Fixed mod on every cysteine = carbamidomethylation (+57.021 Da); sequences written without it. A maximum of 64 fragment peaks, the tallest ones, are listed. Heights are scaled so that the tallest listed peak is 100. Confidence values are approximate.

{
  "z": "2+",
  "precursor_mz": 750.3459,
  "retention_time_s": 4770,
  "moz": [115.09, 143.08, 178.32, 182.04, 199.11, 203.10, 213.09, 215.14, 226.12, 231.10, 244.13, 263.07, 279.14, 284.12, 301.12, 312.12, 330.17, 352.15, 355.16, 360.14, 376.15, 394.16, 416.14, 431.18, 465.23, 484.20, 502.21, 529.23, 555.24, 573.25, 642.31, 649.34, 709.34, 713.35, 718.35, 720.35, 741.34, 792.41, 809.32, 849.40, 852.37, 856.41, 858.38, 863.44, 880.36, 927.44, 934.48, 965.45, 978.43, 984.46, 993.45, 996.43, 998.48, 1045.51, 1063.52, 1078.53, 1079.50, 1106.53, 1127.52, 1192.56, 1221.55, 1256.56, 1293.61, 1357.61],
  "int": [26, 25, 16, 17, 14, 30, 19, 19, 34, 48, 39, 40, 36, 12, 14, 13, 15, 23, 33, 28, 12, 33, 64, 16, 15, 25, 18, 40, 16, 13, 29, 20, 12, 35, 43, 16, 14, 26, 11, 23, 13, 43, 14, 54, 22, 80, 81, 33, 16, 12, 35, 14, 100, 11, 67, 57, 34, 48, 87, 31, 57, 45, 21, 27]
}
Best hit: AATEEAAEALIEM[+15.9949]L plus a sodium ion in place of a proton (+21.982 Da), site not determined 90%
Neutral mass: 1498.677 Da
Marked peaks: 115.09 is a2; 143.08 is b2; 215.14 is y2-CH4SO; 226.12 is b3-H2O; 244.13 is b3; 279.14 is y2; 355.16 is b4-H2O; 360.14 is internal TEE; 431.18 is internal ATEE; 484.20 is b5-H2O; 502.21 is b5; 555.24 is b6-H2O; 573.25 is b6; 718.35 is precursor-CH4SO++; 741.34 is precursor-H2O++; 792.41 is y7-CH4SO; 856.41 is y7; 863.44 is y8-CH4SO; 927.44 is y8; 934.48 is y9-CH4SO; 998.48 is y9; 1063.52 is y10-CH4SO; 1127.52 is y10; 1192.56 is y11-CH4SO; 1221.55 is b12; 1256.56 is y11; 1293.61 is y12-CH4SO; 1357.61 is y12

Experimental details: This sample is of Methanococcus maripaludis origin. Sample details: material: Strep-Tactin affinity-purified protein complexes. Proteolysis: trypsin. Spectrometer: Orbitrap Fusion Lumos.